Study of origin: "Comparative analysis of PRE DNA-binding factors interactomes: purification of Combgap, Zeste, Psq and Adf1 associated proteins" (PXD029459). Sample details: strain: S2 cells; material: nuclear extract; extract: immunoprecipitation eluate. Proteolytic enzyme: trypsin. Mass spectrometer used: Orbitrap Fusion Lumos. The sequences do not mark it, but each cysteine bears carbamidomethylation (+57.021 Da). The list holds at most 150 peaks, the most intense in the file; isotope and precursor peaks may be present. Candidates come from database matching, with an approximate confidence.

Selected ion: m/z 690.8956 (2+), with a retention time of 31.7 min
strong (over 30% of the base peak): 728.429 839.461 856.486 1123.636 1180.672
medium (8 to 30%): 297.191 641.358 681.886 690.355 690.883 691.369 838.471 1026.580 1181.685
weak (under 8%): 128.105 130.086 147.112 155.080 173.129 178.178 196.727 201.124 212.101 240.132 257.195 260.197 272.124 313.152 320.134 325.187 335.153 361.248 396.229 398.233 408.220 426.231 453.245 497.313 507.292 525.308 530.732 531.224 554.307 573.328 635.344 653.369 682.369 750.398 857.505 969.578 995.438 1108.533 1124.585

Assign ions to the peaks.
y1 = 147.112; y2 = 260.197; y3 = 361.248; y7 = 728.429; y8 = 856.486; y9 = 969.578; y10 = 1026.580; y11 = 1123.636; y12 = 1180.672; y13(2+) = 641.358; b2 = 201.124; b6 = 525.308; b7 = 653.369; y1-17 = 130.086; y8-18 = 838.471; y8-17 = 839.461; b3-18 = 240.132; b6-18 = 507.292; b7-18 = 635.344; a2 = 173.129; a6 = 497.313; prec-18(2+) = 681.886; internal-GP = 155.080; internal-PN = 212.101; internal-TGPG = 313.152; internal-GPGI = 325.187; internal-IQPN = 453.245; y12 iso1 = 1181.685

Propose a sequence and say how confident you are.
VTGPGIQPNGVTIK 0.99

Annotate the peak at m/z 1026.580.
The ion observed at m/z 1026.580 is y10. It represents the last 10 residues (GIQPNGVTIK), charge 1+.